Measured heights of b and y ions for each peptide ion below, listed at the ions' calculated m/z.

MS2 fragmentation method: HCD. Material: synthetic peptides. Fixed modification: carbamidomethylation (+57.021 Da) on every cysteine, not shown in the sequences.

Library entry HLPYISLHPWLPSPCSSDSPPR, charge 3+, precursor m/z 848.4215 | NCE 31
175.119 7 y1
251.150 100 b2
369.224 4 y3
373.177 4 y7++
456.257 33 y4
481.266 4 b8++
501.719 7 y9++
593.761 4 y11++
711.382 36 b6
824.466 4 b7
961.525 6 b8
1002.431 11 y9
1147.057 72 y20++
1186.516 67 y11
1299.600 6 y12
1485.679 6 y13
1582.732 52 y14

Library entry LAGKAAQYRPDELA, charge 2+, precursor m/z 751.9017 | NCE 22
370.245 20 b4
441.282 22 b5
512.319 16 b6
544.261 25 y5
586.315 23 b11++
631.330 13 y11++
640.378 7 b7
650.836 26 b12++
659.841 47 y12++
695.360 27 y13++
707.378 100 b13++
803.441 11 b8
863.426 18 y7
959.542 19 b9
991.484 23 y8
1062.521 26 y9
1133.559 38 y10

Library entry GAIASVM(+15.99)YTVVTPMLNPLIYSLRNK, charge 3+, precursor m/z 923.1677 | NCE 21
242.150 44 b3
261.156 7 y2
313.187 29 b4
400.219 9 b5
499.287 10 b6
552.332 12 y9++
646.323 12 b7
779.942 54 y13++
780.436 47 y6
809.386 16 b8
830.466 70 y14++
880.000 94 y15++
910.434 17 b9
929.535 43 y16++
980.058 68 y17++
1009.502 13 b10
1061.590 56 y18++
1108.571 13 b11
1135.108 100 y19++
1184.642 32 y20++
1228.158 67 y21++
1263.677 18 y22++

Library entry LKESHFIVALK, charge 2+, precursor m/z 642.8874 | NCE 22
147.113 43 y1
242.186 40 b2
260.197 11 y2
331.234 21 y3
371.229 22 b3
430.302 13 y4
458.261 9 b4
513.293 21 b9++
522.298 19 y9++
543.386 9 y5
569.835 35 b10++
586.345 56 y10++
595.320 12 b5
690.455 20 y6
742.388 10 b6
827.514 22 y7
855.472 14 b7
914.546 39 y8
954.541 17 b8
1025.578 26 b9
1043.588 100 y9

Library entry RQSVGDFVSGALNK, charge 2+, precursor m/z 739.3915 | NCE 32
147.113 36 y1
261.156 84 y2
285.167 6 b2
372.199 4 b3
374.240 31 y3
395.696 9 b7++
445.230 26 b8++
471.267 5 b4
488.746 7 b9++
502.298 17 y5
517.257 10 b10++
528.289 5 b5
589.330 31 y6
643.316 58 b6
666.339 4 b13++
790.384 47 b7
835.467 16 y8
889.453 47 b8
976.485 17 b9
1007.516 8 y10
1033.506 29 b10
1104.543 100 b11
1106.584 4 y11
1217.627 56 b12
1331.670 27 b13